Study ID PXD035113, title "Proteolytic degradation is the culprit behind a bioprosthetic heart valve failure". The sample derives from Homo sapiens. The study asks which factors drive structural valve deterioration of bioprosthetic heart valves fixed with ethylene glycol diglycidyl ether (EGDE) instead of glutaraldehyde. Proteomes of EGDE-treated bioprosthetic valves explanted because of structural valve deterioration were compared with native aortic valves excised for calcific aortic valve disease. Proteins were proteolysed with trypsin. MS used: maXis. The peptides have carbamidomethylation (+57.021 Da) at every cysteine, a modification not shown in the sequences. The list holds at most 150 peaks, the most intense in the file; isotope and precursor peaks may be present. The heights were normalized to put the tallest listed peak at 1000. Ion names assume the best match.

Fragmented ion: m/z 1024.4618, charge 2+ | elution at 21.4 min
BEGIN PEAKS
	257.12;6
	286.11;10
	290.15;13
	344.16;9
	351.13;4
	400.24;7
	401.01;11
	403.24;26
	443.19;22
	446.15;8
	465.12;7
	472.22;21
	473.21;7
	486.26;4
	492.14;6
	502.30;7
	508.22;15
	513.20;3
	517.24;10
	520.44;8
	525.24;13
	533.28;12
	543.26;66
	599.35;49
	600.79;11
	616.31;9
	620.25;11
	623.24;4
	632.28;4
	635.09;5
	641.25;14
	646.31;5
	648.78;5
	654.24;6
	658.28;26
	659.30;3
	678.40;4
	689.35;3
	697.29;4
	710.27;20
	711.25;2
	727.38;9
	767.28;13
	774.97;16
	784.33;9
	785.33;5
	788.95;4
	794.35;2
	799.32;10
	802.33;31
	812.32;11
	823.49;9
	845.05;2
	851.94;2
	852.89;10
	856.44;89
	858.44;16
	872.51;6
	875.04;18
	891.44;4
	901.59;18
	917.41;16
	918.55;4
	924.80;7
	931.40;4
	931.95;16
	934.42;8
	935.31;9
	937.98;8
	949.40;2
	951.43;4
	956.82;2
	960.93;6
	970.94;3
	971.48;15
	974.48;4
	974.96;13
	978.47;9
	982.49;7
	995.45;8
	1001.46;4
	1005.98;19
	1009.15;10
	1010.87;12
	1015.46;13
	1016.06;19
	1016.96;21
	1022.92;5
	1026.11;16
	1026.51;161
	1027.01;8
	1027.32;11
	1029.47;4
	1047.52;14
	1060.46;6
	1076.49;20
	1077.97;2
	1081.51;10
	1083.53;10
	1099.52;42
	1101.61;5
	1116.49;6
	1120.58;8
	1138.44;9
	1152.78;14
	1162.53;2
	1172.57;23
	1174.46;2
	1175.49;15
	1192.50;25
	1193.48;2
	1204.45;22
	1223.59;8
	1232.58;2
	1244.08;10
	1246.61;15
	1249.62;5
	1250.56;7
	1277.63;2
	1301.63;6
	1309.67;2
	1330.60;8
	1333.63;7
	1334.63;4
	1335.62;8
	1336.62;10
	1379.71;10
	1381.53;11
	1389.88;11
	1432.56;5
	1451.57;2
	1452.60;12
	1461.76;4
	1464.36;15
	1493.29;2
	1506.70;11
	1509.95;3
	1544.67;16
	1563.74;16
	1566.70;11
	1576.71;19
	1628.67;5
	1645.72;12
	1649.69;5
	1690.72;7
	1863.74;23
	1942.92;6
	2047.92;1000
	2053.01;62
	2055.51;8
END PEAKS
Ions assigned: y2 = 290.15; y3 = 403.24; y4 = 502.30; y5 = 599.35; y7 = 856.44; y8 = 971.48; y9 = 1099.52; y10 = 1246.61; y11 = 1333.63; y14 = 1576.71; y15^2+ = 852.89; b3 = 344.16; b4 = 472.22; b5 = 543.26; b6 = 658.28; b8 = 802.33; b9 = 949.40; b11 = 1192.50; b15 = 1645.72; y9-18 = 1081.51; y17-18 = 1942.92; b5-18 = 525.24; b6-17 = 641.25; b7-18 = 697.29; b8-18 = 784.33; b9-18 = 931.40; b10-17 = 1060.46; b11-18 = 1174.46; b11-17 = 1175.49; b13-17 = 1432.56; b15-17 = 1628.67; prec-18^2+ = 1015.46; prec = 2047.92; int QQAD = 443.19; b8-18 M+1 = 785.33; y11 M+1 = 1334.63
Rank 1: SQQQADGSFQDPCPVLDR (confidence 99%)
Mods: only the fixed ones; Formula: C84H130N26O32S; Share of listed intensity explained: 58%; Cleavages seen: 13 of 17; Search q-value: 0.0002; Source protein: Complement C4-A (C4A, P0C0L4); Neutral mass: 2046.909 Da